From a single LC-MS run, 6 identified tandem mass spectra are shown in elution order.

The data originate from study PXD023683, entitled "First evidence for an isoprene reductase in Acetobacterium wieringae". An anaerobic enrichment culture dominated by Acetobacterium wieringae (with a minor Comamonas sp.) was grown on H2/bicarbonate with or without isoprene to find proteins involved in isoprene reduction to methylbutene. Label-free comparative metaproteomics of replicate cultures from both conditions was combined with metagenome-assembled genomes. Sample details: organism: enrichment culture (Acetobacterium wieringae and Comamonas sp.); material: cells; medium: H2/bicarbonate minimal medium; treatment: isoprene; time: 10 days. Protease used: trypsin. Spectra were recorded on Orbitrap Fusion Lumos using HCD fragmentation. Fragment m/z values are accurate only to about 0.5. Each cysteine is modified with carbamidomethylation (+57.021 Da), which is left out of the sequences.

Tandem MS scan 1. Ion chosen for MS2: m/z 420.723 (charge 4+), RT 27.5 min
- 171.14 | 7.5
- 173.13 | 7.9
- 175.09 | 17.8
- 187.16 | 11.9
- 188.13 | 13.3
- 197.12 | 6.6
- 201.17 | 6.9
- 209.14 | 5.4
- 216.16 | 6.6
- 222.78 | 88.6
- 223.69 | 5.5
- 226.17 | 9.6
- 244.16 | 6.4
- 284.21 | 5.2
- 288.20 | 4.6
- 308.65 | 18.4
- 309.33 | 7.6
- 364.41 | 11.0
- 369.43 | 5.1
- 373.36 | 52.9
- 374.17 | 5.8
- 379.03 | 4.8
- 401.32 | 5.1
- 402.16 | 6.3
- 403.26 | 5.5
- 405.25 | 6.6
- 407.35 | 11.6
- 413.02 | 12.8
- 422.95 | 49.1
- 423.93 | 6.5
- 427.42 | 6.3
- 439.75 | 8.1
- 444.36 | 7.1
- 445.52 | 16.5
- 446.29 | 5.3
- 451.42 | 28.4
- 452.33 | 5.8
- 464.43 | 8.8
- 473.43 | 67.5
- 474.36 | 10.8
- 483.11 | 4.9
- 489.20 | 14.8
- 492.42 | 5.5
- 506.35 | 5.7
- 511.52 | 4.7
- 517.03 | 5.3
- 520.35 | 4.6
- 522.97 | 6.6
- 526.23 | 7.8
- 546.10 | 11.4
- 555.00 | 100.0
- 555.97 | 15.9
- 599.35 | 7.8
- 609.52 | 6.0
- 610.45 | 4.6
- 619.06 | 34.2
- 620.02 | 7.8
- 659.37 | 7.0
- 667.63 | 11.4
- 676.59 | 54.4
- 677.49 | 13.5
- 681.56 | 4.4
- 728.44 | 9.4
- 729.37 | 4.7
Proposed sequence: NTIDKYTVEGDLRR (0.99)
Identified fragments:
- 171.14 | 7.5 ?
- 173.13 | 7.9 ?
- 175.09 | 17.8 y1
- 187.16 | 11.9 ?
- 188.13 | 13.3 a2
- 197.12 | 6.6 ?
- 201.17 | 6.9 ?
- 209.14 | 5.4 ?
- 216.16 | 6.6 b2
- 222.78 | 88.6 y3++ or b4++
- 223.69 | 5.5 ?
- 226.17 | 9.6 ?
- 244.16 | 6.4 ?
- 284.21 | 5.2 ?
- 288.20 | 4.6 ?
- 308.65 | 18.4 y5++
- 309.33 | 7.6 ?
- 364.41 | 11.0 ?
- 369.43 | 5.1 ?
- 373.36 | 52.9 y6++
- 374.17 | 5.8 ?
- 379.03 | 4.8 ?
- 401.32 | 5.1 ?
- 402.16 | 6.3 ?
- 403.26 | 5.5 ?
- 405.25 | 6.6 ?
- 407.35 | 11.6 ?
- 413.02 | 12.8 y10+++
- 422.95 | 49.1 y7++
- 423.93 | 6.5 ?
- 427.42 | 6.3 ?
- 439.75 | 8.1 ?
- 444.36 | 7.1 ?
- 445.52 | 16.5 ?
- 446.29 | 5.3 ?
- 451.42 | 28.4 y11+++
- 452.33 | 5.8 ?
- 464.43 | 8.8 y8-H2O++
- 473.43 | 67.5 y8++
- 474.36 | 10.8 ?
- 483.11 | 4.9 ?
- 489.20 | 14.8 y12+++
- 492.42 | 5.5 ?
- 506.35 | 5.7 ?
- 511.52 | 4.7 ?
- 517.03 | 5.3 ?
- 520.35 | 4.6 ?
- 522.97 | 6.6 ?
- 526.23 | 7.8 ?
- 546.10 | 11.4 ?
- 555.00 | 100.0 y9++
- 555.97 | 15.9 ?
- 599.35 | 7.8 ?
- 609.52 | 6.0 ?
- 610.45 | 4.6 ?
- 619.06 | 34.2 y10++ or b11++
- 620.02 | 7.8 ?
- 659.37 | 7.0 ?
- 667.63 | 11.4 ?
- 676.59 | 54.4 y11++
- 677.49 | 13.5 ?
- 681.56 | 4.4 ?
- 728.44 | 9.4 y6-NH3
- 729.37 | 4.7 y6-NH3 M+1

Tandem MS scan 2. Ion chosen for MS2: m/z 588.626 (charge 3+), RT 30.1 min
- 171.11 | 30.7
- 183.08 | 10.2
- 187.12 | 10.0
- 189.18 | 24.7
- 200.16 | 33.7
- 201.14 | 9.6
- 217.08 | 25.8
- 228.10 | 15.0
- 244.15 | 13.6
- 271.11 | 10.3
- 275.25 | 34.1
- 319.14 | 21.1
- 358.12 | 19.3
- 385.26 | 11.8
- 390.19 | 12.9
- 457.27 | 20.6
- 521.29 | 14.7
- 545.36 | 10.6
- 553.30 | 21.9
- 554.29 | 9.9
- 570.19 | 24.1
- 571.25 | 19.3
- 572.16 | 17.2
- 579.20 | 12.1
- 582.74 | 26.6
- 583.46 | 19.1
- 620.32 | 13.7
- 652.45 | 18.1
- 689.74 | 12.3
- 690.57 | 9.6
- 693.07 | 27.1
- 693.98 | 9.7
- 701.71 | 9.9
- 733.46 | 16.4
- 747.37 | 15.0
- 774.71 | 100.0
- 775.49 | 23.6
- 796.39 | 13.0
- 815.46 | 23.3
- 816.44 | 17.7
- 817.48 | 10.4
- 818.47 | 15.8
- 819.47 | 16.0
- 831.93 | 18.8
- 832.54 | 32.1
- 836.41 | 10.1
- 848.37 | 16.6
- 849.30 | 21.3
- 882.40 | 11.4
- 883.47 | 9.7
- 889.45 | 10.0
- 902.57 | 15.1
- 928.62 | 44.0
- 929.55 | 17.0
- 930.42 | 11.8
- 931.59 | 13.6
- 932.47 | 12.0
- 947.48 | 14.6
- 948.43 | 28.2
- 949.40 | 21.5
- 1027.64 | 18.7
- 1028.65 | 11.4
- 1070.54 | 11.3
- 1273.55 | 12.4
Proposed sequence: TDYGYHVIYVYDKK (0.99)
Identified fragments:
- 171.11 | 30.7 ?
- 183.08 | 10.2 ?
- 187.12 | 10.0 ?
- 189.18 | 24.7 a2
- 200.16 | 33.7 ?
- 201.14 | 9.6 ?
- 217.08 | 25.8 b2
- 228.10 | 15.0 ?
- 244.15 | 13.6 ?
- 271.11 | 10.3 ?
- 275.25 | 34.1 y2
- 319.14 | 21.1 ?
- 358.12 | 19.3 ?
- 385.26 | 11.8 ?
- 390.19 | 12.9 y3
- 457.27 | 20.6 ?
- 521.29 | 14.7 ?
- 545.36 | 10.6 ?
- 553.30 | 21.9 y4
- 554.29 | 9.9 y4 M+1
- 570.19 | 24.1 ?
- 571.25 | 19.3 ?
- 572.16 | 17.2 ?
- 579.20 | 12.1 ?
- 582.74 | 26.6 ?
- 583.46 | 19.1 ?
- 620.32 | 13.7 ?
- 652.45 | 18.1 y5
- 689.74 | 12.3 ?
- 690.57 | 9.6 ?
- 693.07 | 27.1 y11++
- 693.98 | 9.7 ?
- 701.71 | 9.9 ?
- 733.46 | 16.4 ?
- 747.37 | 15.0 ?
- 774.71 | 100.0 y12++
- 775.49 | 23.6 ?
- 796.39 | 13.0 ?
- 815.46 | 23.3 y6
- 816.44 | 17.7 ?
- 817.48 | 10.4 ?
- 818.47 | 15.8 ?
- 819.47 | 16.0 ?
- 831.93 | 18.8 y13++
- 832.54 | 32.1 ?
- 836.41 | 10.1 b7
- 848.37 | 16.6 ?
- 849.30 | 21.3 ?
- 882.40 | 11.4 ?
- 883.47 | 9.7 ?
- 889.45 | 10.0 ?
- 902.57 | 15.1 ?
- 928.62 | 44.0 y7
- 929.55 | 17.0 y7 M+1
- 930.42 | 11.8 ?
- 931.59 | 13.6 ?
- 932.47 | 12.0 ?
- 947.48 | 14.6 ?
- 948.43 | 28.2 ?
- 949.40 | 21.5 ?
- 1027.64 | 18.7 y8
- 1028.65 | 11.4 y8 M+1
- 1070.54 | 11.3 ?
- 1273.55 | 12.4 ?

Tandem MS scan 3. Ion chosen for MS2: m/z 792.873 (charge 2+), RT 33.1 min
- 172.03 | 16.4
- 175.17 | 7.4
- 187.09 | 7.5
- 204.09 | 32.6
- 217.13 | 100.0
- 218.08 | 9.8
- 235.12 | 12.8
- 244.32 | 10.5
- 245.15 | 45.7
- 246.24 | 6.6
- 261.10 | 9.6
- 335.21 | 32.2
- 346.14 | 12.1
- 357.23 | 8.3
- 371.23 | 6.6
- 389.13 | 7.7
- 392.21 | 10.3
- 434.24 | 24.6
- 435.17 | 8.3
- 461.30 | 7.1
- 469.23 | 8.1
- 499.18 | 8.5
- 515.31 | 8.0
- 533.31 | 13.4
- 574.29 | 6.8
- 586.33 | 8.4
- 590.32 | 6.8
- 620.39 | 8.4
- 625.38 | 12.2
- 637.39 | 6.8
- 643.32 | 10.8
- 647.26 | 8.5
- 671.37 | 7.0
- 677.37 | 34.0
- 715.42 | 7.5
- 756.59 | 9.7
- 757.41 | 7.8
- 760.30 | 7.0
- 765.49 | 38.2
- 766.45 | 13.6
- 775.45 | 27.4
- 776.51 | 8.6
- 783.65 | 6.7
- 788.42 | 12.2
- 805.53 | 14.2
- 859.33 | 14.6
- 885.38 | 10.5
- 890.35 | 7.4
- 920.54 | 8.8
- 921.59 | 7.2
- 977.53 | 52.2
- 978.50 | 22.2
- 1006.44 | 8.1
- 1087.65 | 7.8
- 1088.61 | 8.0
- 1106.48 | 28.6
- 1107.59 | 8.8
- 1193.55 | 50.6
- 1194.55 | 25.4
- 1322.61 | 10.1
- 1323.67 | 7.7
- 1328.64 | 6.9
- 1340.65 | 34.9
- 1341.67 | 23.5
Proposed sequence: MIFSEGDQGSVVMGK (0.99)
Identified fragments:
- 172.03 | 16.4 ?
- 175.17 | 7.4 ?
- 187.09 | 7.5 y2-NH3
- 204.09 | 32.6 y2
- 217.13 | 100.0 a2
- 218.08 | 9.8 ?
- 235.12 | 12.8 ?
- 244.32 | 10.5 ?
- 245.15 | 45.7 b2
- 246.24 | 6.6 ?
- 261.10 | 9.6 ?
- 335.21 | 32.2 y3
- 346.14 | 12.1 ?
- 357.23 | 8.3 ?
- 371.23 | 6.6 ?
- 389.13 | 7.7 ?
- 392.21 | 10.3 b3
- 434.24 | 24.6 y4
- 435.17 | 8.3 y4 M+1
- 461.30 | 7.1 b4-H2O
- 469.23 | 8.1 ?
- 499.18 | 8.5 ?
- 515.31 | 8.0 y5-H2O
- 533.31 | 13.4 y5
- 574.29 | 6.8 ?
- 586.33 | 8.4 ?
- 590.32 | 6.8 b5-H2O
- 620.39 | 8.4 y6
- 625.38 | 12.2 ?
- 637.39 | 6.8 a6
- 643.32 | 10.8 ?
- 647.26 | 8.5 b6-H2O
- 671.37 | 7.0 ?
- 677.37 | 34.0 y7
- 715.42 | 7.5 ?
- 756.59 | 9.7 ?
- 757.41 | 7.8 ?
- 760.30 | 7.0 ?
- 765.49 | 38.2 ?
- 766.45 | 13.6 ?
- 775.45 | 27.4 ?
- 776.51 | 8.6 ?
- 783.65 | 6.7 ?
- 788.42 | 12.2 y8-NH3
- 805.53 | 14.2 y8
- 859.33 | 14.6 ?
- 885.38 | 10.5 ?
- 890.35 | 7.4 b8-H2O
- 920.54 | 8.8 y9
- 921.59 | 7.2 ?
- 977.53 | 52.2 y10
- 978.50 | 22.2 y10 M+1
- 1006.44 | 8.1 ?
- 1087.65 | 7.8 ?
- 1088.61 | 8.0 y11-H2O
- 1106.48 | 28.6 y11
- 1107.59 | 8.8 y11 M+1
- 1193.55 | 50.6 y12
- 1194.55 | 25.4 y12 M+1
- 1322.61 | 10.1 y13-H2O
- 1323.67 | 7.7 ?
- 1328.64 | 6.9 ?
- 1340.65 | 34.9 y13
- 1341.67 | 23.5 y13 M+1

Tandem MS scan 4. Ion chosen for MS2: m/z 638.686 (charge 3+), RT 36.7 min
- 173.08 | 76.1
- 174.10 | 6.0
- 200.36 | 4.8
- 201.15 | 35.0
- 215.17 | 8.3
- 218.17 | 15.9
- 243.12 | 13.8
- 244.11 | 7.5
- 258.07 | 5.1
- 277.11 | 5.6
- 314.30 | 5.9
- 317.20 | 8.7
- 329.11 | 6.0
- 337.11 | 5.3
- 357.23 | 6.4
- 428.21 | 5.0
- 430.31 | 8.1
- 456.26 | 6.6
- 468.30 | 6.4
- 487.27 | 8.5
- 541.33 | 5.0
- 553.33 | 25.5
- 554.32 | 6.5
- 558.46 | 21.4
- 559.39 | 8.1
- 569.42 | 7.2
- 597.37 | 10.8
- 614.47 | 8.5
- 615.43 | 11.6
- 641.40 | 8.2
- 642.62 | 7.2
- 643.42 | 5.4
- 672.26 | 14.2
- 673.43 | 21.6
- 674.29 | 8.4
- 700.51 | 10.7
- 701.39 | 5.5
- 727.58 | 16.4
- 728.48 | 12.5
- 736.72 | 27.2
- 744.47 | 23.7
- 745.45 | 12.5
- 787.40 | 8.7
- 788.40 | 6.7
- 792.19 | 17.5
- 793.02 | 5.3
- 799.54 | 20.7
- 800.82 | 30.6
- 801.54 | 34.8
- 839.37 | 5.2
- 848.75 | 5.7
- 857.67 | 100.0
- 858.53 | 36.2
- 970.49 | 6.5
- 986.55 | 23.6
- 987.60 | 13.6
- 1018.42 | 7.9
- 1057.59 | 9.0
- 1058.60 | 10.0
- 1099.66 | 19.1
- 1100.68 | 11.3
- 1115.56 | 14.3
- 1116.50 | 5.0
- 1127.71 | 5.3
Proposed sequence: SLLEEDKLELANELVAK (0.99)
Identified fragments:
- 173.08 | 76.1 a2
- 174.10 | 6.0 ?
- 200.36 | 4.8 ?
- 201.15 | 35.0 b2
- 215.17 | 8.3 ?
- 218.17 | 15.9 y2
- 243.12 | 13.8 ?
- 244.11 | 7.5 ?
- 258.07 | 5.1 ?
- 277.11 | 5.6 ?
- 314.30 | 5.9 b3
- 317.20 | 8.7 y3
- 329.11 | 6.0 ?
- 337.11 | 5.3 ?
- 357.23 | 6.4 ?
- 428.21 | 5.0 ?
- 430.31 | 8.1 y4
- 456.26 | 6.6 ?
- 468.30 | 6.4 ?
- 487.27 | 8.5 ?
- 541.33 | 5.0 ?
- 553.33 | 25.5 ?
- 554.32 | 6.5 ?
- 558.46 | 21.4 ?
- 559.39 | 8.1 y5
- 569.42 | 7.2 ?
- 597.37 | 10.8 ?
- 614.47 | 8.5 y11++
- 615.43 | 11.6 ?
- 641.40 | 8.2 ?
- 642.62 | 7.2 ?
- 643.42 | 5.4 ?
- 672.26 | 14.2 y12++
- 673.43 | 21.6 y6
- 674.29 | 8.4 y6 M+1
- 700.51 | 10.7 ?
- 701.39 | 5.5 ?
- 727.58 | 16.4 y13-H2O++
- 728.48 | 12.5 ?
- 736.72 | 27.2 y13++
- 744.47 | 23.7 y7
- 745.45 | 12.5 y7 M+1
- 787.40 | 8.7 a7
- 788.40 | 6.7 ?
- 792.19 | 17.5 ?
- 793.02 | 5.3 ?
- 799.54 | 20.7 b14++
- 800.82 | 30.6 y14++
- 801.54 | 34.8 ?
- 839.37 | 5.2 ?
- 848.75 | 5.7 ?
- 857.67 | 100.0 y15++
- 858.53 | 36.2 ?
- 970.49 | 6.5 ?
- 986.55 | 23.6 y9
- 987.60 | 13.6 y9 M+1
- 1018.42 | 7.9 ?
- 1057.59 | 9.0 b9
- 1058.60 | 10.0 ?
- 1099.66 | 19.1 y10
- 1100.68 | 11.3 y10 M+1
- 1115.56 | 14.3 ?
- 1116.50 | 5.0 ?
- 1127.71 | 5.3 ?

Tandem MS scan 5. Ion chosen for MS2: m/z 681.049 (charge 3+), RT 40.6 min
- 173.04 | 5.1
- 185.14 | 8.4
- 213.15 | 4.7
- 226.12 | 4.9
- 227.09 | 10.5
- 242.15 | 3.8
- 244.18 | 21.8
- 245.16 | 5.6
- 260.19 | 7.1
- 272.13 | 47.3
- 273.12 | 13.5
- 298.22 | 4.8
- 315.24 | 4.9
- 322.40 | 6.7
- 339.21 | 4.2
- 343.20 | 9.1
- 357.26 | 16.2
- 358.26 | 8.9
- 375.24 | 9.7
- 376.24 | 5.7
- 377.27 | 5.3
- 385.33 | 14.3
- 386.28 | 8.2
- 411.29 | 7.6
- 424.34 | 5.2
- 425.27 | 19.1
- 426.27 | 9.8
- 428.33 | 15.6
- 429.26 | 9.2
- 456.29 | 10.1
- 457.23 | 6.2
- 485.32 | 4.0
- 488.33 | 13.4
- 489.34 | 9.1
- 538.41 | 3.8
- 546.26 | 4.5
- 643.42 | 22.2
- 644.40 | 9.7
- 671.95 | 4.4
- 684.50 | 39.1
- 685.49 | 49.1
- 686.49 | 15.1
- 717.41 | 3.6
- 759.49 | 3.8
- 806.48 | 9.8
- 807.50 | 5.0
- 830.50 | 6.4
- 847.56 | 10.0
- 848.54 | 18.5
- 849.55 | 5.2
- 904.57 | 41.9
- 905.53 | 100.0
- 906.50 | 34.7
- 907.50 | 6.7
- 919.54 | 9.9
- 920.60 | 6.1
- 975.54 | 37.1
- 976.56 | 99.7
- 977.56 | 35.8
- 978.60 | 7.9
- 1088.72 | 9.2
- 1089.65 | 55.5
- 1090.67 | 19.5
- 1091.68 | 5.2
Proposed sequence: SAPLIPITETVIYPGISNR (0.90)
Identified fragments:
- 173.04 | 5.1 ?
- 185.14 | 8.4 b4++
- 213.15 | 4.7 ?
- 226.12 | 4.9 ?
- 227.09 | 10.5 ?
- 242.15 | 3.8 ?
- 244.18 | 21.8 ?
- 245.16 | 5.6 ?
- 260.19 | 7.1 ?
- 272.13 | 47.3 y2-NH3
- 273.12 | 13.5 ?
- 298.22 | 4.8 ?
- 315.24 | 4.9 ?
- 322.40 | 6.7 y6++
- 339.21 | 4.2 ?
- 343.20 | 9.1 ?
- 357.26 | 16.2 ?
- 358.26 | 8.9 ?
- 375.24 | 9.7 ?
- 376.24 | 5.7 ?
- 377.27 | 5.3 ?
- 385.33 | 14.3 ?
- 386.28 | 8.2 ?
- 411.29 | 7.6 ?
- 424.34 | 5.2 ?
- 425.27 | 19.1 ?
- 426.27 | 9.8 ?
- 428.33 | 15.6 ?
- 429.26 | 9.2 ?
- 456.29 | 10.1 ?
- 457.23 | 6.2 ?
- 485.32 | 4.0 ?
- 488.33 | 13.4 ?
- 489.34 | 9.1 ?
- 538.41 | 3.8 ?
- 546.26 | 4.5 y5
- 643.42 | 22.2 y6
- 644.40 | 9.7 y6 M+1
- 671.95 | 4.4 ?
- 684.50 | 39.1 ?
- 685.49 | 49.1 ?
- 686.49 | 15.1 ?
- 717.41 | 3.6 ?
- 759.49 | 3.8 ?
- 806.48 | 9.8 y7
- 807.50 | 5.0 y7 M+1
- 830.50 | 6.4 ?
- 847.56 | 10.0 ?
- 848.54 | 18.5 ?
- 849.55 | 5.2 ?
- 904.57 | 41.9 ?
- 905.53 | 100.0 ?
- 906.50 | 34.7 ?
- 907.50 | 6.7 ?
- 919.54 | 9.9 y8
- 920.60 | 6.1 y8 M+1
- 975.54 | 37.1 ?
- 976.56 | 99.7 ?
- 977.56 | 35.8 ?
- 978.60 | 7.9 ?
- 1088.72 | 9.2 ?
- 1089.65 | 55.5 ?
- 1090.67 | 19.5 ?
- 1091.68 | 5.2 ?

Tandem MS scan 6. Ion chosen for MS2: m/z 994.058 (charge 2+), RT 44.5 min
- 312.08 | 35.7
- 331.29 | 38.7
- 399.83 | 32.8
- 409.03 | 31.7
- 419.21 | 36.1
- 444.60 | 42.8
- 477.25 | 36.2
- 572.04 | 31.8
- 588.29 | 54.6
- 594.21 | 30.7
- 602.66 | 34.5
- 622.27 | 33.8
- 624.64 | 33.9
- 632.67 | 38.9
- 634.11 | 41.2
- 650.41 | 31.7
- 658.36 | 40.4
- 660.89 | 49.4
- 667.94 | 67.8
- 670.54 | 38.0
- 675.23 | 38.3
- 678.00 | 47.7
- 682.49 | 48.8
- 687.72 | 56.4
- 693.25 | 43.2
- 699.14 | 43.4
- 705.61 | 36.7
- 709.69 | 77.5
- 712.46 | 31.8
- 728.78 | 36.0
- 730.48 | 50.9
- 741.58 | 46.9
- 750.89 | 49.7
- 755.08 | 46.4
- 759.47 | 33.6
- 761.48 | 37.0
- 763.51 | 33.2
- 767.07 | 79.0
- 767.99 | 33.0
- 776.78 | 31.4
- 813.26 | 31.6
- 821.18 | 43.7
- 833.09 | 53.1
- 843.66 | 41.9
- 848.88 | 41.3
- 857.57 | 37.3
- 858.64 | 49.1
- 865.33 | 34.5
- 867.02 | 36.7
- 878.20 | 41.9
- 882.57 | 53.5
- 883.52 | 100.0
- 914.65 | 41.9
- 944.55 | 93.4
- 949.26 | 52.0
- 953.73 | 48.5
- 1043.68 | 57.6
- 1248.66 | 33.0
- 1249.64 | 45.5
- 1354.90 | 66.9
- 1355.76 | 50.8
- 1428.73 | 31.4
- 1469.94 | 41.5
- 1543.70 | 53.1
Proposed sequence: GVFDVDPLTVGTVVGSVVVK (0.99)
Identified fragments:
- 312.08 | 35.7 ?
- 331.29 | 38.7 ?
- 399.83 | 32.8 ?
- 409.03 | 31.7 ?
- 419.21 | 36.1 b4
- 444.60 | 42.8 y4
- 477.25 | 36.2 ?
- 572.04 | 31.8 ?
- 588.29 | 54.6 y6
- 594.21 | 30.7 ?
- 602.66 | 34.5 ?
- 622.27 | 33.8 ?
- 624.64 | 33.9 ?
- 632.67 | 38.9 ?
- 634.11 | 41.2 ?
- 650.41 | 31.7 ?
- 658.36 | 40.4 ?
- 660.89 | 49.4 ?
- 667.94 | 67.8 ?
- 670.54 | 38.0 ?
- 675.23 | 38.3 ?
- 678.00 | 47.7 y14++
- 682.49 | 48.8 ?
- 687.72 | 56.4 y7
- 693.25 | 43.2 ?
- 699.14 | 43.4 ?
- 705.61 | 36.7 ?
- 709.69 | 77.5 ?
- 712.46 | 31.8 b7-H2O
- 728.78 | 36.0 ?
- 730.48 | 50.9 b7
- 741.58 | 46.9 ?
- 750.89 | 49.7 ?
- 755.08 | 46.4 ?
- 759.47 | 33.6 ?
- 761.48 | 37.0 ?
- 763.51 | 33.2 ?
- 767.07 | 79.0 ?
- 767.99 | 33.0 ?
- 776.78 | 31.4 ?
- 813.26 | 31.6 ?
- 821.18 | 43.7 ?
- 833.09 | 53.1 ?
- 843.66 | 41.9 b8
- 848.88 | 41.3 ?
- 857.57 | 37.3 ?
- 858.64 | 49.1 ?
- 865.33 | 34.5 ?
- 867.02 | 36.7 ?
- 878.20 | 41.9 ?
- 882.57 | 53.5 ?
- 883.52 | 100.0 ?
- 914.65 | 41.9 ?
- 944.55 | 93.4 y10 or b9
- 949.26 | 52.0 ?
- 953.73 | 48.5 ?
- 1043.68 | 57.6 y11
- 1248.66 | 33.0 ?
- 1249.64 | 45.5 ?
- 1354.90 | 66.9 y14
- 1355.76 | 50.8 y14 M+1
- 1428.73 | 31.4 ?
- 1469.94 | 41.5 y15
- 1543.70 | 53.1 ?